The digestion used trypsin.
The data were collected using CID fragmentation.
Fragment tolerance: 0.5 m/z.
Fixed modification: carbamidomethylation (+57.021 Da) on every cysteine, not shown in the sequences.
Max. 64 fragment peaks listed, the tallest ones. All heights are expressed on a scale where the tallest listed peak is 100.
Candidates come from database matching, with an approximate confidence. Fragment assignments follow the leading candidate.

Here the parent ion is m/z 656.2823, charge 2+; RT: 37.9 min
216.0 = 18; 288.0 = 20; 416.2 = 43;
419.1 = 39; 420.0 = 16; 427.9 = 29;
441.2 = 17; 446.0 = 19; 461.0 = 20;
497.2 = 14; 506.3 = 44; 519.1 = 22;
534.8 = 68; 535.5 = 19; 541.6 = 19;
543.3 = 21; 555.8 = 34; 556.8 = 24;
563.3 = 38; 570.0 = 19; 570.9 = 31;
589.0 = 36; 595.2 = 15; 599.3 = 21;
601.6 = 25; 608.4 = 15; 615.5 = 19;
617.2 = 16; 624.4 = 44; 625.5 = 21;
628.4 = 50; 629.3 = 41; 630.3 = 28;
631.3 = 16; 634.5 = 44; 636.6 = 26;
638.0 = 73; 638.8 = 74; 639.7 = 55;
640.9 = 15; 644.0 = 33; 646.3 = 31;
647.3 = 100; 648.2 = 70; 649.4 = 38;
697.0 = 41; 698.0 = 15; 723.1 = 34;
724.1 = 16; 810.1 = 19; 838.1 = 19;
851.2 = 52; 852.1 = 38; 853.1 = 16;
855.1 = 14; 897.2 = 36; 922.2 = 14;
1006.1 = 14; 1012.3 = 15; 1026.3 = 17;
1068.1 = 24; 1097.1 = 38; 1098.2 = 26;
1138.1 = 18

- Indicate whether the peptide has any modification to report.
  No, there is none to report.

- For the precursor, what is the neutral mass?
  1310.550 Da; that is (m/z − 1.00728) times 2.

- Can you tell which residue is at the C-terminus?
  Arginine, symbol R.

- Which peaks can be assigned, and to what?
  y2 +IR = 288.0 | y3 +Q = 416.2 | y4 +F = 563.3 | y5 +C = 723.1 | y7 +GA = 851.2 | y8++ +C = 506.3 | y9 +G = 1068.1 | y9++ = 534.8 | b5 = 461.0 | b7 +GA = 589.0 | b10-H2O = 1006.1 | a3 = 216.0 | precursor-H2O++ = 647.3 | y5 isotope = 724.1

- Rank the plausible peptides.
  DGAGCGACFQIR
Confidence: 99%

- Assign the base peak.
  m/z 647.3 is labelled precursor-H2O++, which refers to the whole peptide after loss of water.

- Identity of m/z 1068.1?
  For m/z 1068.1, the assignment is y9: the last 9 residues (GCGACFQIR), charge 1+.